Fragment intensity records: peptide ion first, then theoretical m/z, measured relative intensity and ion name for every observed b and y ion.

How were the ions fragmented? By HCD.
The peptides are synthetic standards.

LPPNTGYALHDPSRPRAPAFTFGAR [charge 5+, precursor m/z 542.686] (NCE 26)
510.948, 100 y_14+++
763.394, 40 y_21+++
211.144, 31 b_2
594.976, 31 y_16+++
656.350, 31 y_18+++
801.409, 24 y_22+++
710.705, 21 y_19+++
729.712, 21 y_20+++
632.671, 17 y_17+++
580.309, 7 b_6
765.918, 7 y_14++
303.178, 5 y_3
450.246, 5 y_4
549.290, 5 y_15+++
590.293, 5 b_11++
743.372, 5 b_7
814.409, 2 b_8

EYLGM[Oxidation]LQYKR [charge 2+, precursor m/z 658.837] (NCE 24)
512.784, 100 y_8++
911.477, 71 y_7
293.113, 57 b_2
594.336, 57 y_4
1024.561, 43 y_8
175.119, 29 y_1
456.242, 29 y_7++
466.277, 29 y_3
707.420, 29 y_5

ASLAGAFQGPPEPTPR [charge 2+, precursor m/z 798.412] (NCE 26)
850.442, 100 y_8
793.420, 80 y_7
1125.569, 52 y_10
978.500, 45 y_9
470.272, 43 y_4
1253.627, 38 y_12
1126.553, 31 b_12
272.172, 16 y_2
471.256, 15 b_6
1324.664, 14 y_13
662.836, 12 y_13++
719.378, 12 y_14++
746.383, 12 b_8
1196.606, 12 y_11
803.405, 11 b_9
618.325, 9 b_7
400.219, 8 b_5
343.198, 7 b_4
175.119, 4 y_1
563.288, 4 y_10++
696.367, 4 y_6
627.317, 3 y_12++
159.076, 2 b_2

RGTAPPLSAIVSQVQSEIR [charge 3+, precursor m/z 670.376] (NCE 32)
946.495, 100 y_8
851.473, 99 b_9
1045.564, 61 y_9
964.557, 44 b_10
731.405, 43 y_6
632.336, 41 y_5
859.463, 30 y_7
386.215, 20 b_4
426.240, 19 b_9++
482.782, 19 b_10++
504.278, 19 y_4
390.722, 18 b_8++
290.664, 17 b_6++
780.436, 14 b_8
1063.626, 14 b_11
288.203, 13 y_2
693.404, 13 b_7
175.119, 11 y_1
483.267, 10 b_5
242.137, 9 b_5++
347.206, 9 b_7++
1158.648, 9 y_10
532.317, 7 b_11++
1278.716, 4 b_13
1316.717, 4 y_12
575.833, 3 b_12++
689.396, 3 b_14++
1150.658, 3 b_12
430.235, 2 y_7++
1229.685, 2 y_11
1377.785, 2 b_14

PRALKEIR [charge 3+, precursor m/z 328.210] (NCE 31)
417.246, 100 y_3
288.203, 81 y_2
175.119, 57 y_1
438.282, 52 b_4
325.198, 48 b_3
254.161, 44 b_2
545.341, 29 y_4
348.214, 12 b_6++
566.377, 10 b_5
443.285, 8 y_7++
273.174, 5 y_4++
283.692, 4 b_5++
163.103, 3 b_3++

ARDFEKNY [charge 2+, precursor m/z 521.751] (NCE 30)
747.378, 100 b_6
431.214, 64 b_7++
619.283, 50 b_5
296.124, 31 y_2
182.081, 12 y_1
490.241, 12 b_4
374.193, 10 b_6++
424.219, 7 y_3
343.172, 6 b_3
228.146, 5 b_2
861.421, 5 b_7